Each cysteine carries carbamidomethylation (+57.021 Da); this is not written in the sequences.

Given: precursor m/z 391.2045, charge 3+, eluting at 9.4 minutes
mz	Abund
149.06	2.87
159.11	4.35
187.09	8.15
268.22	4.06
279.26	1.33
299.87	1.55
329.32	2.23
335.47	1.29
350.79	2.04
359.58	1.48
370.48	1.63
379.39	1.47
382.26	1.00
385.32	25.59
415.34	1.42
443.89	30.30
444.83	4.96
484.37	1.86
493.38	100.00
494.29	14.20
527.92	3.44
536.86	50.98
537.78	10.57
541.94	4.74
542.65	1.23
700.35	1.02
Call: VSVGESEHISK
Probability: 0.99
Molecular formula: C49H82N14O19
Bonds covered: 4 of 10
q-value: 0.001
Source protein: Cullin-like_protein-like_protein (LINF_240029100, A0A6L0XQK8)
Species: Leishmania infantum
Assignments:
159.11	a(2)
187.09	b(2)
268.22	b(3)-18
350.79	y(6)^2
385.32	p-18^3
443.89	y(8)^2
493.38	y(9)^2
527.92	y(10)-18^2
536.86	y(10)^2
700.35	y(6)

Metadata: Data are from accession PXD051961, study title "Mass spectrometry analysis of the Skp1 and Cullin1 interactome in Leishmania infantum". Sample source (organism): Leishmania infantum. Conditions of this sample: material: promastigote cells; genotype: 3xmyc-mCherry::CUL1 tagged; treatment: anti-myc pull-down, bait CUL1; extract: anti-myc immunoprecipitate, on-bead tryptic digest. Proteolytic enzyme: trypsin. Run on LTQ Orbitrap Velos, fragmented with CID. MS2 resolution: low (0.5 m/z tolerance).